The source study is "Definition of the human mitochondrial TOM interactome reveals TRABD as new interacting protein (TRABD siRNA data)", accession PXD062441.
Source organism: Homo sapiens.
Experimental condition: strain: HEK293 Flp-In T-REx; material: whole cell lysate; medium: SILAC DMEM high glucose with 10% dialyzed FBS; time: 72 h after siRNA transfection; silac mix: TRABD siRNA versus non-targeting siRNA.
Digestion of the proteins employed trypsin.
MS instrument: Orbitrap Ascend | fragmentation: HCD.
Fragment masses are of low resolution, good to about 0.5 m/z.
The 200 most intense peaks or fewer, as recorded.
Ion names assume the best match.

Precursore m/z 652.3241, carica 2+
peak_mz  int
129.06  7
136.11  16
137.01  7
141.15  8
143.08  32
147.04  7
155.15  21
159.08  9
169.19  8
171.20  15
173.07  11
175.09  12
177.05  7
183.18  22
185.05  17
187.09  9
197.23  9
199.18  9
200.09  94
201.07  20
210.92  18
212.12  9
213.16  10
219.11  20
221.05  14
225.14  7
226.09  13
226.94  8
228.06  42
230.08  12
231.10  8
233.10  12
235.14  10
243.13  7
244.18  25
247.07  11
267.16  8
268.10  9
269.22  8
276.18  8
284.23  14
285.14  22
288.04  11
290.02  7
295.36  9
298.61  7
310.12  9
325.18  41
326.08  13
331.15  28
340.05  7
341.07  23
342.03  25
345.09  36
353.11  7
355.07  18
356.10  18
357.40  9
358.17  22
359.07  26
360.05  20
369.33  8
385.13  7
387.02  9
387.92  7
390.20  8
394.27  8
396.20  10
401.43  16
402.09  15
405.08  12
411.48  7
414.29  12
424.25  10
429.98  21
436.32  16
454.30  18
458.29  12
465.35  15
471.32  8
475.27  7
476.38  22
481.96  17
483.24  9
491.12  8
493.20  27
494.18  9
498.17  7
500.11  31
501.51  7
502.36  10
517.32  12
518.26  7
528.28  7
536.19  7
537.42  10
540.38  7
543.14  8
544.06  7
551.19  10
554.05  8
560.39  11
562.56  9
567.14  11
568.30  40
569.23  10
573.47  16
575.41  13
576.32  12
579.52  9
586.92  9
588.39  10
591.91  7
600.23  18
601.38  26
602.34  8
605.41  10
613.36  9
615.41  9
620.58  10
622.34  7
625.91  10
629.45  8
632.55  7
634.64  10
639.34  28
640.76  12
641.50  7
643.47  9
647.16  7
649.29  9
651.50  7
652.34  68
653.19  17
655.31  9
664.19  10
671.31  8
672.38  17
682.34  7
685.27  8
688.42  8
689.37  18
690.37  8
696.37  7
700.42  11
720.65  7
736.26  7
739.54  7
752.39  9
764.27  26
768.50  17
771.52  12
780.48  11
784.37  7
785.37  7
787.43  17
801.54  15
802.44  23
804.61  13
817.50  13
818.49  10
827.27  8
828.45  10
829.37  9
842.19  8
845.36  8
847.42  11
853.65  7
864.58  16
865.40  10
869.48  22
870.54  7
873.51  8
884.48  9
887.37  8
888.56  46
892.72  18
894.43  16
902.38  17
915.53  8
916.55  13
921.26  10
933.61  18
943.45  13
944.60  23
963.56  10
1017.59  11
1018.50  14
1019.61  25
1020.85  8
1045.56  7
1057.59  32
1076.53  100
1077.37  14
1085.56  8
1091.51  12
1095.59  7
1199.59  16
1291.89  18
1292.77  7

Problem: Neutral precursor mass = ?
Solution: The m/z less the proton mass (1.00728), all multiplied by 2, is 1302.634 Da.

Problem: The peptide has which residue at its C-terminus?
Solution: Residue: lysine (K).

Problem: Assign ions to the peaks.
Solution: y1 at 155.15, y3 at 325.18, y4 at 454.30, y5 at 601.38, y6 at 672.38, y7 at 787.43, y7++ at 394.27, y8 at 888.56, y9 at 1019.61, y10 at 1076.53, b2 at 228.06, b3 at 285.14, b5 at 517.32, b3-H2O at 267.16, b3-NH3 at 268.10, b5-NH3 at 500.11, b7-H2O at 685.27, a2 at 200.09, precursor-H2O++ at 643.47, y5 13C at 602.34, y10 13C at 1077.37

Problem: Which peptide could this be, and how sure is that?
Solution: {"NLGMTDAFELGK(+8)": 0.99}

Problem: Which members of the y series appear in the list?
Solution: y1, y3, y4, y5, y6, y7, y8, y9 and y10.